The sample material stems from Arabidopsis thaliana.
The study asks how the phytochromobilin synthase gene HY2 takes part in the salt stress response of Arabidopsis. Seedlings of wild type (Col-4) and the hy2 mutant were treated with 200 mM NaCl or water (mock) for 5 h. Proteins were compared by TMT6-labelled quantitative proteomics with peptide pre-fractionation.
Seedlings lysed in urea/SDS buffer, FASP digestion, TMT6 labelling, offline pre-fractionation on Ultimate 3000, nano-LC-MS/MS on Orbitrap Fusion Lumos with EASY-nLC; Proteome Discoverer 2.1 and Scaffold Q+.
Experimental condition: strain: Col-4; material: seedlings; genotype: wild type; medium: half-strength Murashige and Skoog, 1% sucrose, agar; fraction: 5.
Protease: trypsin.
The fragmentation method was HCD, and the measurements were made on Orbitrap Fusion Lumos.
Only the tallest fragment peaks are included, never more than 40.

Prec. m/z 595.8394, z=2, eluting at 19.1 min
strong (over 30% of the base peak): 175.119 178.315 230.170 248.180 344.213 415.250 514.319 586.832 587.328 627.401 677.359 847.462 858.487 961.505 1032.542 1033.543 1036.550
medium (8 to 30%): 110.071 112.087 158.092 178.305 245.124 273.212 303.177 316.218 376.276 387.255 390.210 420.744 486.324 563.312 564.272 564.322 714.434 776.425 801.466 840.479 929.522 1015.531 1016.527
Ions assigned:
y1 +R	175.119
y4 +GAS	390.210
y6 +SS	564.272
y7 +L	677.359
y8 +V	776.425
y9 +A	847.462
b1 +(tmt)-N	344.213
b2 +A	415.250
b3 +V	514.319
b4 +L	627.401
b5 +S	714.434
b6 +S	801.466
b7 +G	858.487
b8 +A	929.522
y1-NH3	158.092
y2-NH3	245.124
b7-H2O	840.479
a1	316.218
a2	387.255
a3	486.324
p-H2O 2+	586.832
p-NH3 2+	587.328
Imm-R-NH3	112.087
cleaved tag	230.170
Plausible peptides:
- (tmt)-NAVLSSGASR (prob. 99%)
Modified residues: a TMT 6/10/11-plex tag on the N-terminus
Formula: C46[13C]4H88N15[15N]O17
Monoisotopic mass: 1189.6618 Da
Precursor mass error: +2.1 ppm
Cleavages seen: 9 of 9
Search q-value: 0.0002
Observed mass: 1189.664 Da